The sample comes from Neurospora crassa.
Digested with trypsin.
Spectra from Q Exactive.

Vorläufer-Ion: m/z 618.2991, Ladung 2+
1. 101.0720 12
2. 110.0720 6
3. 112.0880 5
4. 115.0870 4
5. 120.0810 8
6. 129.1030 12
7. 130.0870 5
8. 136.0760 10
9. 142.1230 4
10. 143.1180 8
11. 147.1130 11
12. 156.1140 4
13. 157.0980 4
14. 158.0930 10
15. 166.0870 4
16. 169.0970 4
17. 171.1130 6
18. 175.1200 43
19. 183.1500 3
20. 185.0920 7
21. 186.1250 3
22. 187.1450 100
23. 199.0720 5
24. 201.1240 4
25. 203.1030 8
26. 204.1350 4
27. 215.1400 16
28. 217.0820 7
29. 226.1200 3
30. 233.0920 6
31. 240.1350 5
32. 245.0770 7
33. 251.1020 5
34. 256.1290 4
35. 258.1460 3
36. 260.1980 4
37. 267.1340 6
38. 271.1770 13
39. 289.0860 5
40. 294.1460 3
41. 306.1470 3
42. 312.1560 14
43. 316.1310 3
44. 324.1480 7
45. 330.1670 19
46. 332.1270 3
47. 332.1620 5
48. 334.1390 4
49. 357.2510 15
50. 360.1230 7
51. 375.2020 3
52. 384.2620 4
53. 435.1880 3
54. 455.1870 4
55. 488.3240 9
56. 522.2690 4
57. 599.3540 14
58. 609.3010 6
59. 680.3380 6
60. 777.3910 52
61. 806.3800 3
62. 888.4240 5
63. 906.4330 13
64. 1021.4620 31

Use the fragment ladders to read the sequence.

The precursor sits at m/z 618.2991 with charge 2+, so the neutral mass is 1234.584 Da.

The y-ion series, read from the C-terminus, with a start of 19.018 (water plus a proton):
y1 175.1200: +156.1022 = R
y3 375.2020: +200.0820 = a gap (could be A + E, in either order)
y4 522.2690: +147.0670 = F
y5 609.3010: +87.0320 = S
y6 680.3380: +71.0370 = A
y7 777.3910: +97.0530 = P
y8 906.4330: +129.0420 = E
y9 1021.4620: +115.0290 = D
From the final y ion to the whole peptide (MH+): 214.13 = a gap (could be L/I + T, in either order)

b ions read from the N-terminal end; the starting point is a proton (1.007):
b2 215.1400: +214.1327 = a gap (could be L/I + T, in either order)
b3 330.1670: +115.0270 = D

That gives (214.1327 Da)DEPASF(200.0820 Da)R; these steps do not settle the rest.

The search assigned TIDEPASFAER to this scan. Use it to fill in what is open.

TI accounts for the 214.1327 gap (calc. 214.132).
AE accounts for the 200.0820 gap (calc. 200.080).
Total: 1234.583 Da calculated, 1234.584 Da from the precursor.

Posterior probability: 99%
Peak assignments:
175.1200	y_1
375.2020	y_3
522.2690	y_4
609.3010	y_5
680.3380	y_6
777.3910	y_7
906.4330	y_8
1021.4620	y_9
215.1400	b_2
330.1670	b_3
158.0930	y_1-NH3
332.1620	y_6-NH3^2+
888.4240	y_8-H2O
312.1560	b_3-H2O
187.1450	a_2
169.0970	PA internal
217.0820	DE-CO internal
245.0770	DE internal
256.1290	PAS internal
306.1470	ASF internal
435.1880	SFAE internal
112.0880	immonium R-NH3
120.0810	immonium F